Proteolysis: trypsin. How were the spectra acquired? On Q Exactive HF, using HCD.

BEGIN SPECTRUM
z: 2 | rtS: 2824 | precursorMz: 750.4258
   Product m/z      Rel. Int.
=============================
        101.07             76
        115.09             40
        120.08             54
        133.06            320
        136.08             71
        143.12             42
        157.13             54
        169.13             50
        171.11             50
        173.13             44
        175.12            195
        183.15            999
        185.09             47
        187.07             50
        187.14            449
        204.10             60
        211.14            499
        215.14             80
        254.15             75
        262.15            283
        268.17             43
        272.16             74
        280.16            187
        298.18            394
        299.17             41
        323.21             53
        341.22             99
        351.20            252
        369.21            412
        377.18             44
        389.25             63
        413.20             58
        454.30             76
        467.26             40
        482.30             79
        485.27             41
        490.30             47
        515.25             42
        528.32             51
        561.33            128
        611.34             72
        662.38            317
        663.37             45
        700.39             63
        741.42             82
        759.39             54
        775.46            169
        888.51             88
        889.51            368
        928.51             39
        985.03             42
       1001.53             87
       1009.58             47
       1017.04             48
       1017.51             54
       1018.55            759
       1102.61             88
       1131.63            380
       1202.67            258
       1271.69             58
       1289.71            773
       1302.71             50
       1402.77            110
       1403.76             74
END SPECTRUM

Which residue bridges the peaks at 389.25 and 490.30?
The residue matching the gap of 101.05 is threonine (T), residue mass 101.05.

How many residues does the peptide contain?
The peptide has 14 residues.

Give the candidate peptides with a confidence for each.
PLSAIENLTATTLR
P(correct): 99%

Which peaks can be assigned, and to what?
175.12: y1
183.15: a2
187.14: int LT-CO
211.14: b2
215.14: int LT
254.15: int LSA-H2O
272.16: int LSA
280.16: b3-H2O
298.18: b3
341.22: a4
351.20: b4-H2O
369.21: b4
389.25: y3
454.30: a5
482.30: b5
490.30: y4
561.33: y5
611.34: b6
662.38: y6
741.42: prec-H2O++
775.46: y7
889.51: y8
1001.53: y9-NH3
1018.55: y9
1131.63: y10
1202.67: y11
1271.69: y12-H2O
1289.71: y12
1402.77: y13

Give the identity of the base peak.
The signal at m/z 183.15 corresponds to a2, namely the first 2 residues (PL), charge 1+, minus CO.

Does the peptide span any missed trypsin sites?
The peptide contains none.

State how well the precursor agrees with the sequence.
The m/z calculates to 750.4250, so the error is +1.0 ppm.

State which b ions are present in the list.
b2, b3, b4, b5 and b6.